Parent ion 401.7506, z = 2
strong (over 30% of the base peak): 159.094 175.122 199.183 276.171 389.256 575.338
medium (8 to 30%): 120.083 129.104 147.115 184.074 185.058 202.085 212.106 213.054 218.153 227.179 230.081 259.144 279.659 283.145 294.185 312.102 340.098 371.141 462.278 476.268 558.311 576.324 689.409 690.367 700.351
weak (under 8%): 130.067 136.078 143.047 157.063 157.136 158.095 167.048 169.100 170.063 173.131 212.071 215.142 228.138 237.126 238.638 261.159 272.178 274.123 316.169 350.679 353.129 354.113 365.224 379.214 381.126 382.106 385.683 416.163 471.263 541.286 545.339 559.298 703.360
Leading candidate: ILNPAFK
Probability: 0.95
Chemical formula: C39H63N9O9
Precursor error: +14.7 ppm
Order taken from the database: none
Interpreted peaks: imm. F 120.08, y1-H2O 129.10, y1 147.12, a2 199.18, b2 227.18, y2 294.19, y3 365.22, y4 462.28, y5-NH3 559.30, y5 576.32, y6 689.41

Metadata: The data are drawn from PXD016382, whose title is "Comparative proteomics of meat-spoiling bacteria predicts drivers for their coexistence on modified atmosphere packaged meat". Sample conditions: material: bacterial cells; medium: meat simulation medium; time: exponential growth phase. The proteins underwent trypsin digestion. Fragmentation was carried out by HCD, with Q Exactive HF-X as the instrument.